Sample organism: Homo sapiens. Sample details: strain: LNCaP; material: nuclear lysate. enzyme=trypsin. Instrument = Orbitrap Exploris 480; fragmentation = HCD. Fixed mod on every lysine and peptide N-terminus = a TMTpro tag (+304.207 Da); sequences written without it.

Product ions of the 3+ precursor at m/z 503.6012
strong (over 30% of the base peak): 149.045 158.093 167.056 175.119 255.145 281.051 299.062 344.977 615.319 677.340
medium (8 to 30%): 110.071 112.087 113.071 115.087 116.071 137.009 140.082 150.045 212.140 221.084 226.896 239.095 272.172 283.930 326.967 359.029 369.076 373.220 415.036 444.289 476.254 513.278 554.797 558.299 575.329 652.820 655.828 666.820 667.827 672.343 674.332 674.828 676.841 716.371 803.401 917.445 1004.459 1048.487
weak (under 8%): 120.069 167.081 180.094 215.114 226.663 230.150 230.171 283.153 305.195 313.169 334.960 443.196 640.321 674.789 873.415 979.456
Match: RMNSTGGQTPR
Confidence: confident, 99%
Could also be: none
Monoisotopic mass: 1507.7850 Da | Mass error: -2.1 ppm | Cleavages seen: 9 of 10 | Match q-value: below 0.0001 | Protein match: Protein IWS1 homolog (IWS1, Q96ST2) | Residues: 717-727 | Residues whose order the peaks leave open: G7-Q8
Fragment ions:
y2-NH3 255.145
y1 175.119
y1-NH3 158.093
y6 615.319
immonium R-NH3 112.087
y2 272.172
y10 1048.487
y7 716.371
y9 917.445
y8 803.401
y5 558.299
b6++ 476.254
y3 373.220
b2-NH3 575.329